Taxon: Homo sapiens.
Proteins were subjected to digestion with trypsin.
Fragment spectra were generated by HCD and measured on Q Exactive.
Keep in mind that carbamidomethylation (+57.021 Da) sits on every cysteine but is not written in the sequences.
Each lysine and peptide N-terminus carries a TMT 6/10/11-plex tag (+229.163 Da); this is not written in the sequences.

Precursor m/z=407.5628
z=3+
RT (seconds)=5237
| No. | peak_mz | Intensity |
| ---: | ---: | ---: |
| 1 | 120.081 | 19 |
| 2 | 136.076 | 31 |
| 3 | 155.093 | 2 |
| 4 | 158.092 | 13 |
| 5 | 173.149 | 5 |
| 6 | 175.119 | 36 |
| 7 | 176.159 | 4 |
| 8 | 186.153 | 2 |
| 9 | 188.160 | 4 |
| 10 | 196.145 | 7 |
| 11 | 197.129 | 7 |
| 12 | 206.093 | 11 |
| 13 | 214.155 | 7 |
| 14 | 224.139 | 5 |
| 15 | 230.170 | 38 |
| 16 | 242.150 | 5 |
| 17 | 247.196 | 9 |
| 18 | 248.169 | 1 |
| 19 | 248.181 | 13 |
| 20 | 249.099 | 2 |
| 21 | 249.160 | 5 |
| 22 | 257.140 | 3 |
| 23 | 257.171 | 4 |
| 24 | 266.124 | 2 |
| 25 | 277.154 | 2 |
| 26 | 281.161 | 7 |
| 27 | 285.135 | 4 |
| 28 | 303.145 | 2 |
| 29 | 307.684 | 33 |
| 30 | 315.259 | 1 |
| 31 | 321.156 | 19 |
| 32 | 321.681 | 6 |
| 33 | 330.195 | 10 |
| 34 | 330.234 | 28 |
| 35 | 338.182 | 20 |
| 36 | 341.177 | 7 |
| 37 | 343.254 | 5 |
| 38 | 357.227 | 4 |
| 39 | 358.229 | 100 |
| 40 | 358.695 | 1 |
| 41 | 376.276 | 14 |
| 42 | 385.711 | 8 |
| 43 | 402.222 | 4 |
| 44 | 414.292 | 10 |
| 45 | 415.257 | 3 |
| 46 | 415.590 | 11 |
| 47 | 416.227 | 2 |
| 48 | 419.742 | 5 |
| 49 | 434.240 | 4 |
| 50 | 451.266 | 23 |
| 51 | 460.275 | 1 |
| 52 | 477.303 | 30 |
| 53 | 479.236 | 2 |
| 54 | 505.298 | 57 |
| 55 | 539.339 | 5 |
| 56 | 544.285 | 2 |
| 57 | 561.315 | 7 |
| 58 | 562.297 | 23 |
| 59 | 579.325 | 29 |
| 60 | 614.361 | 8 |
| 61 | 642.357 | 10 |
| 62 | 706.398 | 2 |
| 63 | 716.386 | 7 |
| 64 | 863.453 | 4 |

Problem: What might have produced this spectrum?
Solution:
  QFHQLYR | 99%

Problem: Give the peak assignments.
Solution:
175.12 → y1
338.18 → y2
451.27 → y3
579.33 → y4
716.39 → y5
358.70 → y5^2+
863.45 → y6
358.23 → b1
505.30 → b2
642.36 → b3
321.68 → b3^2+
385.71 → b4^2+
158.09 → y1-NH3
321.16 → y2-NH3
434.24 → y3-NH3
561.32 → y4-H2O
562.30 → y4-NH3
330.23 → a1
477.30 → a2
614.36 → a3
214.16 → internal QL-CO
242.15 → internal QL
249.16 → internal LY-CO
257.14 → internal FH-CO
266.12 → internal HQ
277.15 → internal LY
285.14 → internal FH
120.08 → imm(F)
136.08 → imm(Y)
230.17 → intact tag

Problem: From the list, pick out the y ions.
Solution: y1, y2, y3, y4, y5 and y6.

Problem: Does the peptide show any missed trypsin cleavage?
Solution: Missed sites: 0.

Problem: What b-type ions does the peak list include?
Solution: b1, b2, b3 and b4.

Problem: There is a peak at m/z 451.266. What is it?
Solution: m/z 451.266 is assigned as y3, that is, the last 3 residues (LYR), charge 1+.